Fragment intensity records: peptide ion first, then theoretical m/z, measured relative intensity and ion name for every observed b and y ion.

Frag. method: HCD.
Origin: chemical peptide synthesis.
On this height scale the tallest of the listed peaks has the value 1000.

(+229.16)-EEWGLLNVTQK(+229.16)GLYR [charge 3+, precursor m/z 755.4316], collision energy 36
> 175.119[740] <y(1)>
> 338.182[90] <y(2)>
> 359.213[480] <b(1)>
> 433.276[80] <y(5)(2+)>
> 451.266[40] <y(3)>
> 488.255[650] <b(2)>
> 497.306[70] <y(6)(2+)>
> 508.288[220] <y(4)>
> 547.830[120] <y(7)(2+)>
> 597.364[100] <y(8)(2+)>
> 654.385[160] <y(9)(2+)>
> 674.335[250] <b(3)>
> 710.927[140] <y(10)(2+)>
> 731.356[860] <b(4)>
> 767.469[80] <y(11)(2+)>
> 795.980[230] <y(12)(2+)>
> 844.440[1000] <b(5)>
> 865.546[160] <y(5)>
> 879.004[100] <b(11)(2+)>
> 889.020[260] <y(13)(2+)>
> 907.514[150] <b(12)(2+)>
> 953.541[270] <y(14)(2+)>
> 957.524[380] <b(6)>
> 964.056[130] <b(13)(2+)>
> 993.604[130] <y(6)>
> 1045.588[390] <b(14)(2+)>
> 1071.567[410] <b(7)>
> 1094.652[400] <y(7)>
> 1170.636[90] <b(8)>
> 1193.720[140] <y(8)>
> 1271.683[50] <b(9)>
> 1307.763[270] <y(9)>
> 1420.847[110] <y(10)>
> 1533.931[30] <y(11)>
> 1590.953[70] <y(12)>

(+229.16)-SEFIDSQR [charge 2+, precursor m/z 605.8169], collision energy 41
> 175.119[480] <y(1)>
> 303.178[50] <y(2)>
> 317.202[140] <b(1)>
> 390.210[1000] <y(3)>
> 446.245[450] <b(2)>
> 505.237[70] <y(4)>
> 593.313[770] <b(3)>
> 618.321[50] <y(5)>
> 706.397[210] <b(4)>
> 765.389[190] <y(6)>
> 821.424[670] <b(5)>
> 894.432[80] <y(7)>
> 908.456[70] <b(6)>

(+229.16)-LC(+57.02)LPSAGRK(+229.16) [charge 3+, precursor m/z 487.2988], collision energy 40
> 266.692[20] <y(2)(2+)>
> 295.203[20] <y(3)(2+)>
> 330.721[50] <y(4)(2+)>
> 343.254[340] <b(1)>
> 374.237[10] <y(5)(2+)>
> 376.276[460] <y(1)>
> 422.764[230] <y(6)(2+)>
> 479.306[100] <y(7)(2+)>
> 503.285[1000] <b(2)>
> 542.810[70] <b(8)(2+)>
> 559.321[320] <y(8)(2+)>
> 616.369[730] <b(3)>
> 660.435[30] <y(4)>
> 713.422[30] <b(4)>
> 747.467[60] <y(5)>
> 800.454[130] <b(5)>
> 844.520[540] <y(6)>
> 871.491[40] <b(6)>
> 928.512[50] <b(7)>
> 957.604[80] <y(7)>
> 1117.635[80] <y(8)>

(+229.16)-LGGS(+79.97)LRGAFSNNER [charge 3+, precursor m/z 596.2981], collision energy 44
> 175.119[1000] <y(1)>
> 304.162[60] <y(2)>
> 343.254[240] <b(1)>
> 400.276[110] <b(2)>
> 418.204[30] <y(3)>
> 457.297[130] <b(3)>
> 511.273[40] <b(8)(2+)>
> 532.247[80] <y(4)>
> 582.299[50] <y(10)(2+)>
> 619.279[180] <y(5)>
> 837.385[50] <y(7)>
> 894.406[190] <y(8)>

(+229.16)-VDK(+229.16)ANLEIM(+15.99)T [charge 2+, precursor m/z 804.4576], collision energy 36
> 267.101[60] <y(2)>
> 329.239[50] <b(1)>
> 380.185[20] <y(3)>
> 444.266[130] <b(2)>
> 493.805[220] <b(5)(2+)>
> 550.347[200] <b(6)(2+)>
> 614.869[1000] <b(7)(2+)>
> 671.411[290] <b(8)(2+)>
> 744.928[40] <b(9)(2+)>
> 801.523[20] <b(3)>
> 872.561[20] <b(4)>
> 986.604[50] <b(5)>
> 1099.688[20] <b(6)>
> 1228.730[60] <b(7)>

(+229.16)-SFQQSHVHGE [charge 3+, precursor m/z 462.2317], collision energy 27
> 148.060[260] <y(1)>
> 205.082[1000] <y(2)>
> 289.638[210] <y(5)(2+)>
> 317.202[200] <b(1)>
> 333.154[240] <y(6)(2+)>
> 342.141[820] <y(3)>
> 441.209[290] <y(4)>
> 464.271[850] <b(2)>
> 472.743[490] <b(6)(2+)>
> 522.277[350] <b(7)(2+)>
> 578.268[380] <y(5)>
> 590.807[410] <b(8)(2+)>
> 592.329[840] <b(3)>
> 619.317[150] <b(9)(2+)>
> 665.300[550] <y(6)>
> 720.388[330] <b(4)>
> 793.359[200] <y(7)>
> 807.420[200] <b(5)>

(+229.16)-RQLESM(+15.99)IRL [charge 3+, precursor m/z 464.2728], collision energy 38
> 132.102[383] <y(1)>
> 193.639[447] <b(1)(2+)>
> 257.669[468] <b(2)(2+)>
> 288.203[340] <y(2)>
> 314.211[170] <b(3)(2+)>
> 378.732[787] <b(4)(2+)>
> 386.271[511] <b(1)>
> 401.287[511] <y(3)>
> 422.248[1000] <b(5)(2+)>
> 495.766[447] <b(6)(2+)>
> 552.308[106] <b(7)(2+)>
> 635.354[255] <y(5)>
> 764.397[106] <y(6)>
> 843.489[85] <b(5)>